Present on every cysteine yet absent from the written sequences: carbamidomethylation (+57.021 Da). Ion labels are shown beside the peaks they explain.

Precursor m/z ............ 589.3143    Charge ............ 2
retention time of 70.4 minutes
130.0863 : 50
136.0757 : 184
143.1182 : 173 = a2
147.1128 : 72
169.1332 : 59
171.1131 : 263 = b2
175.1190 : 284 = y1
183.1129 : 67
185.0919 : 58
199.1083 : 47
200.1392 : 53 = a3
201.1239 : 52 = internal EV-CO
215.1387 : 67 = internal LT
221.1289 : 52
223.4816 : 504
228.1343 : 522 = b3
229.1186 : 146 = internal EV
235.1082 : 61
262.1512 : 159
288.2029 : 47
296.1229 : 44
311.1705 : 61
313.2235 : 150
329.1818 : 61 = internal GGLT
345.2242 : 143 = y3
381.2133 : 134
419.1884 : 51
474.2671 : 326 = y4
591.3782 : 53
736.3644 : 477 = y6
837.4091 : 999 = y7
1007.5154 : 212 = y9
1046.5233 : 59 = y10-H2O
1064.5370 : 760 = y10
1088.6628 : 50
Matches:
1. IGGLTFDEVAR, probability 99%
Mods: none
Formula: C52H84N14O17
Precursor mass error: +0.1 ppm
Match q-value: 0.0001
Protein: glutamate synthase (ferredoxin) (KK1_032080, A0A151RUY7)
Protein positions: 858-868
Precursor neutral mass: 1176.614 Da
Stretches of unproven order: F6-D7, V9-A10

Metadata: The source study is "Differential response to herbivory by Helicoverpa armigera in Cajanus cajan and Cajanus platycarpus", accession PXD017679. Sampled organism(s): Cajanus cajan. Recorded for this sample: material: leaf. Proteins were digested with trypsin. Spectra from Q Exactive HF.